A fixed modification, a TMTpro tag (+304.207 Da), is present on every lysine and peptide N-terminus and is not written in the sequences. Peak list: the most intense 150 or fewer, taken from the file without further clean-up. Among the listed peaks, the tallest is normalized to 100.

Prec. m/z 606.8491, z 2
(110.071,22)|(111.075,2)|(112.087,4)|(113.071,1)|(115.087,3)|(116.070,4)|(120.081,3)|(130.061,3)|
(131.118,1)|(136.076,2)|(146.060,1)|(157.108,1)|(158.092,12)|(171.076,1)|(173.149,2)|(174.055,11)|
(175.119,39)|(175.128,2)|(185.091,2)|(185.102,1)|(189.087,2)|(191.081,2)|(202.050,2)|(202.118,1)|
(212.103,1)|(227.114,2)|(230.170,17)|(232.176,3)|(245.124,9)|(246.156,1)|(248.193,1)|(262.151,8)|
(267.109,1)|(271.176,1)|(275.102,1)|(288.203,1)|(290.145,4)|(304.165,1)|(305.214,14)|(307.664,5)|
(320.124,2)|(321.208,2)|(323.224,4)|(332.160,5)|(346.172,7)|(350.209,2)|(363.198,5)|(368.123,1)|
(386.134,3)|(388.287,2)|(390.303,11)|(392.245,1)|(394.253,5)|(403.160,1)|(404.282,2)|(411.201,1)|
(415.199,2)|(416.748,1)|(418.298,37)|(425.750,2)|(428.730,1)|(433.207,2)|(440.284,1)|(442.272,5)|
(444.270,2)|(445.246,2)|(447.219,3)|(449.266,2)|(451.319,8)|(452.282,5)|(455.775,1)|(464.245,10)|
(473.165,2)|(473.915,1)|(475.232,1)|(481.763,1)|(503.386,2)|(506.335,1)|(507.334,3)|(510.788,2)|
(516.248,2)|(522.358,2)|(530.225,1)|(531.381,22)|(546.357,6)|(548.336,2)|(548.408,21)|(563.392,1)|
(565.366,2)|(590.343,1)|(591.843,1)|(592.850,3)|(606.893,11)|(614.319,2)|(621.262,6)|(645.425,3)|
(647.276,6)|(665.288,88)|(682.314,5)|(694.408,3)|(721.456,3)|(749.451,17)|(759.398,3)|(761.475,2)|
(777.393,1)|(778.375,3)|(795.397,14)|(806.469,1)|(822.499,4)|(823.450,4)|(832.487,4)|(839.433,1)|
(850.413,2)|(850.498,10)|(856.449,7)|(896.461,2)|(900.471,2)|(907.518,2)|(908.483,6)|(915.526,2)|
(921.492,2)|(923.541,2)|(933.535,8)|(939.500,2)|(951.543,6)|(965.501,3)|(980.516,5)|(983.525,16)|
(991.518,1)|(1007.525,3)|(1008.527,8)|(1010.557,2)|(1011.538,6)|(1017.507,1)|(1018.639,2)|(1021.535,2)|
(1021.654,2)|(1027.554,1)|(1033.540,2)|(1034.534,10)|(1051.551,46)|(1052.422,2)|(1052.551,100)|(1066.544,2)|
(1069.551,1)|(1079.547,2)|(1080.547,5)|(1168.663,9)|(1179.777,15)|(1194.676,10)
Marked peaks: 665.288 = y5-NH3, 175.119 = y1, 418.298 = b1, 531.381 = b2, 749.451 = b3, 795.397 = y6, 305.214 = cleaved tag, 158.092 = y1-NH3, 390.303 = a1, 850.498 = b4, 464.245 = y4, 245.124 = y2-NH3, 262.151 = y2, 933.535 = b5-H2O, 346.172 = y3-NH3, 951.543 = b5, 363.198 = y3, 682.314 = y5, 112.087 = immonium R-NH3, 832.487 = b4-H2O, 822.499 = a4, 721.456 = a3, 778.375 = y6-NH3, 447.219 = y4-NH3, 433.207 = LW[Dioxidation]T internal, 503.386 = a2, 415.199 = LW[Dioxidation]T-H2O internal, 157.108 = y1-H2O, 777.393 = y6-H2O
Rank 1: LLW[Dioxidation]TTSR
Match probability: 90%
PTMs: dioxidation on W3
Formula: C48[13C]7H90N12[15N]2O16
Intensity explained: 39%
Residues whose order the peaks leave open: none

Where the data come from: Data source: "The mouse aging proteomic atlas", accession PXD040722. Derived from Mus musculus. Sample details: strain: C57BL/6J; genotype: wild type; mixed in run: ages 6, 15, 24 and 30 months. Digestion protease: trypsin. Instrument for these spectra: Orbitrap Fusion Lumos.